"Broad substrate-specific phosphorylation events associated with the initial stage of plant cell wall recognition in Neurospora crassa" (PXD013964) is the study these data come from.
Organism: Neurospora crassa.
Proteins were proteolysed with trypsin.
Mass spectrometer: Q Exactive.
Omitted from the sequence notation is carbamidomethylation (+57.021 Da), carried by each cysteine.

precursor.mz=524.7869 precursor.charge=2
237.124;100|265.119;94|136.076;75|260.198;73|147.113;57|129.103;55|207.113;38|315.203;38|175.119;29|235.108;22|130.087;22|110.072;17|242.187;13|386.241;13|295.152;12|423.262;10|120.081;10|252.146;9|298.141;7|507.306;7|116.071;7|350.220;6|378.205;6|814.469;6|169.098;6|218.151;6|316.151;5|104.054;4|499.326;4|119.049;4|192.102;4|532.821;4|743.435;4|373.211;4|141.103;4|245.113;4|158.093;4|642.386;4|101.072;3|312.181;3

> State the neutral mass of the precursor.
The m/z less the proton mass (1.00728), all multiplied by 2, is 1047.559 Da.

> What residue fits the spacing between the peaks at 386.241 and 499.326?
Taking the difference yields 113.085, in agreement with leucine or isoleucine (L/I), residue mass 113.084.

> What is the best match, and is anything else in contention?
- YAATE[+14.0157]IAPAK, probability 0.90

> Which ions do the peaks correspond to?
{"136.076": "imm. Y", "147.113": "y1", "129.103": "y1-H2O", "207.113": "a2", "315.203": "y3", "235.108": "b2", "130.087": "y1-NH3", "386.241": "y4", "298.141": "internal-ATE[+14.0157]-H2O", "814.469": "y8", "218.151": "y2", "316.151": "internal-ATE[+14.0157]", "499.326": "y5", "743.435": "y7", "642.386": "y6"}

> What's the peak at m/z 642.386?
m/z 642.386 is assigned as y6, that is, the last 6 residues (EIAPAK), charge 1+.